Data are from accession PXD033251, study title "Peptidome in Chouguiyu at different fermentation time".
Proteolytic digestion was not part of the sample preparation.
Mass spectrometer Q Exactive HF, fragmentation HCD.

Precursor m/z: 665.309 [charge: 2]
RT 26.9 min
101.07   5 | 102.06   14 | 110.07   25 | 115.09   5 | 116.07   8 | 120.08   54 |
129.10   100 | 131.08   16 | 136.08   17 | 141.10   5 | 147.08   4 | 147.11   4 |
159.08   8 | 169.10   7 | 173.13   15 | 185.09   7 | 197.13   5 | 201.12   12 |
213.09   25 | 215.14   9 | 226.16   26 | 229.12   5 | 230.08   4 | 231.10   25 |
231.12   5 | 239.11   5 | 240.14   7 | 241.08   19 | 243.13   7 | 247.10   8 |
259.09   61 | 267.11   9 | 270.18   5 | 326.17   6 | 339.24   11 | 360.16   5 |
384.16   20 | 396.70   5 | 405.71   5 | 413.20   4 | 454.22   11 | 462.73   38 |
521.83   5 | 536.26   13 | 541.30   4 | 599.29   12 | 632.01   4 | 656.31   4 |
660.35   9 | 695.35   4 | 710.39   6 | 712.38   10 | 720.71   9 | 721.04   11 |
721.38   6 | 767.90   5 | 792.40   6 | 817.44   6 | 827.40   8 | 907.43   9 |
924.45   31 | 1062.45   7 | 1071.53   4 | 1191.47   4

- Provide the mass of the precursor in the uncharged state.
  1328.603 Da, i.e. (m/z − 1.00728) × 2.

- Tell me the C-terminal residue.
  N, asparagine.

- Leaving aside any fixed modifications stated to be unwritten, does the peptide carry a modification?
  No reportable modification.

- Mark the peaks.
  259.09 = b2, 120.08 = immonium F, 462.73 = y8^2, 924.45 = y8, 213.09 = int PD, 110.07 = immonium H, 231.10 = a2, 384.16 = y3, 241.08 = b2-H2O, 173.13 = int LS-CO, 102.06 = a1, 536.26 = y9^2, 599.29 = y5, 201.12 = int LS, 454.22 = y8-NH3^2, 712.38 = y6, 907.43 = y8-NH3, 827.40 = y7, 247.10 = y2, 185.09 = int PD-CO, 326.17 = int PDL, 360.16 = int FPD, 229.12 = int DL, 413.20 = int PDLS, 541.30 = int PDLSK, 656.31 = p-H2O^2, 230.08 = y2-NH3, 1071.53 = y9, 695.35 = y6-NH3

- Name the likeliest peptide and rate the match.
  EEFPDLSKHNN (prob. 0.99)

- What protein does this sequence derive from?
  creatine kinase (C7ASM1), residues 18 to 28.

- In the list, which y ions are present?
  y2, y3, y5, y6, y7, y8 and y9.

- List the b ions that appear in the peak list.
  b2.